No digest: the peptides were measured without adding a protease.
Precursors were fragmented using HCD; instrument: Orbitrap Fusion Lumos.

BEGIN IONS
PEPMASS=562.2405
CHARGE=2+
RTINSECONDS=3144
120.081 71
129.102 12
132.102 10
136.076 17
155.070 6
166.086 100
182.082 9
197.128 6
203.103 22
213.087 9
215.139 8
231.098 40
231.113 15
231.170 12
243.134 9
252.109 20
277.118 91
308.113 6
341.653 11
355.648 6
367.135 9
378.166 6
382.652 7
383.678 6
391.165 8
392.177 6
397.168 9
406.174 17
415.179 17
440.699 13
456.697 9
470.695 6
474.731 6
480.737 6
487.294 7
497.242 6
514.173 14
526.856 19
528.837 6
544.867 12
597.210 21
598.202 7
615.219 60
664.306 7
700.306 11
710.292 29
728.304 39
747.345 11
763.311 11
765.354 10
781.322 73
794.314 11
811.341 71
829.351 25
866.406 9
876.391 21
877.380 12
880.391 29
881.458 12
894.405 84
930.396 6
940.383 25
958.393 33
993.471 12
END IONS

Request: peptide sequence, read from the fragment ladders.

The precursor m/z of 562.2405 at charge 2+ translates to a neutral mass of 1122.466 Da.

b series, N-terminal end first, starting from the mass of a proton (1.007):
b2 252.109: +251.102 = perhaps H + N (order unknown)
b3 367.135: +115.026 = D
b4 514.173: +147.038 = M(+15.99)
b5 615.219: +101.046 = T
b6 728.304: +113.085 = L/I
b7 829.351: +101.047 = T
b8 958.393: +129.042 = E
From the last b ion to the whole peptide (MH+, less water): 147.07 = F

Together the steps give [251.102 Da]DM[+15.9949]TLTEF, with each open stretch written as its mass. L is written for L/I.

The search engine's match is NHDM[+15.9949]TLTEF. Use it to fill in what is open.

- NH: calculated 251.102, observed 251.102
Peptide mass: 1122.465 Da (calculated).

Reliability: firm, 99%
Marked peaks: imm F = 120.08; y1 = 166.09; internal TL-18 = 197.13; internal TE-28 = 203.10; internal TE-18 = 213.09; internal TL = 215.14; internal TE = 231.10; b2 = 252.11; y2-18 = 277.12; b5^2+ = 308.11; b6-18^2+ = 355.65; b3 = 367.14; y3-18 = 378.17; b7-18^2+ = 406.17; b7^2+ = 415.18; b8-18^2+ = 470.70; b4 = 514.17; b5-18 = 597.21; b5 = 615.22; b6-64 = 664.31; a6 = 700.31; b6-18 = 710.29; b6 = 728.30; b7-64 = 765.35; b7-18 = 811.34; b7 = 829.35; a8 = 930.40; b8-18 = 940.38; b8 = 958.39